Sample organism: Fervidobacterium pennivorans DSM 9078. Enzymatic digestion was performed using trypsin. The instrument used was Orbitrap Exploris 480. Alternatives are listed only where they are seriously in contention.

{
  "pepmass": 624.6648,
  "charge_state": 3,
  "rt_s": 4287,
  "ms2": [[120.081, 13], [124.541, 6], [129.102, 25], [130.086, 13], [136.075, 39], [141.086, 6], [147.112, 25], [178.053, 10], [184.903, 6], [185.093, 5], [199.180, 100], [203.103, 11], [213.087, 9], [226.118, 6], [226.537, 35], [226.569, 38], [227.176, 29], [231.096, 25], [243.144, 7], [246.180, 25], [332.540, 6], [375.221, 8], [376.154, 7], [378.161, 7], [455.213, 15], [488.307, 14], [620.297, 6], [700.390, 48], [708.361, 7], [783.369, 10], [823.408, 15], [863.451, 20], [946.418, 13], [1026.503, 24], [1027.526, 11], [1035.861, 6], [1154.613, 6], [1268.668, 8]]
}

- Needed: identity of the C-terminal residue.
  Lysine (K)

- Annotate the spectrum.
  147.112 -> y1 +K, 246.180 -> y2 +V, 375.221 -> y3 +E, 488.307 -> y4 +I, 700.390 -> y6 +PD, 863.451 -> y7 +Y, 1026.503 -> y8 +Y, 1154.613 -> y9 +K, 1268.668 -> y10 +N, 708.361 -> y11(2+) +F, 823.408 -> y13(2+) +TE, 227.176 -> b2 +LI, 129.102 -> y1-18, 130.086 -> y1-17, 199.180 -> a2, 185.093 -> internal PD-28, 203.103 -> internal TE-28, 213.087 -> internal PD, 231.096 -> internal TE, 243.144 -> internal NK, 455.213 -> internal PDIE, 120.081 -> imm. F, 136.075 -> imm. Y

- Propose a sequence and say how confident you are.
  LITEFNKYYPDIEVK - 99%